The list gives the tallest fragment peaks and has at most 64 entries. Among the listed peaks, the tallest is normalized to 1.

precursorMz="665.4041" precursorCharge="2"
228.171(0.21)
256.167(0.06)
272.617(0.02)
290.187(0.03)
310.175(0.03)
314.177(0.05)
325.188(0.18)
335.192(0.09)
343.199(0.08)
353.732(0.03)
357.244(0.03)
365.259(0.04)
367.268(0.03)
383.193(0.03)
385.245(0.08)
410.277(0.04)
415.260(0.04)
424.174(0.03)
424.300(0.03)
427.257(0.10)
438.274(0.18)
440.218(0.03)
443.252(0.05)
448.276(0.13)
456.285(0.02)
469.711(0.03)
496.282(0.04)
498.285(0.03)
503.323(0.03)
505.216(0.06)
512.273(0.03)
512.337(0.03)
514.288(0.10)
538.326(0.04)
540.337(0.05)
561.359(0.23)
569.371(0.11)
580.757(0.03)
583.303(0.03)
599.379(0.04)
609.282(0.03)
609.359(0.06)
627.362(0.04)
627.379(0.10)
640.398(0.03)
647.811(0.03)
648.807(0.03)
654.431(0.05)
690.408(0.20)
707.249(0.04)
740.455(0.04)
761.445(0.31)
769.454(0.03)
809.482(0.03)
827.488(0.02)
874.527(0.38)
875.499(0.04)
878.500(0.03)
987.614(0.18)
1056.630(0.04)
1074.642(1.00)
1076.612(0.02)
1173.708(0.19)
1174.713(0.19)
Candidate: [+57.0215]-VVSIIAELLSTK, probability 0.80
Neutral mass: 1328.794 Da
Marked peaks: y_10 at 1074.64, y_8 at 874.53, y_7 at 761.45, y_5 at 561.36, a_2 at 228.17, y_6 at 690.41, y_11 isotope at 1174.71, y_11 at 1173.71, y_9 at 987.61, b_4-H2O at 438.27, b_3-H2O at 325.19, y_4 at 448.28, b_5 at 569.37, int. IIAE at 427.26, y_3 at 335.19, int. SIIA at 385.25, b_3 at 343.20, b_2 at 256.17, int. ELLS at 443.25, y_10-H2O at 1056.63, b_6 at 640.40, b_7 at 769.45, b_4 at 456.29

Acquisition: In terms of species, the sample is from Homo sapiens. FreeStyle 293-F lysates; anti-FLAG (or streptavidin) enrichment on AssayMap Bravo; reduction, alkylation, trypsin/Lys-C digest; nanoElute C18 80 min gradient on timsTOF Pro, DDA-PASEF and DIA-PASEF; Mascot search and Skyline quantification. Digest: trypsin.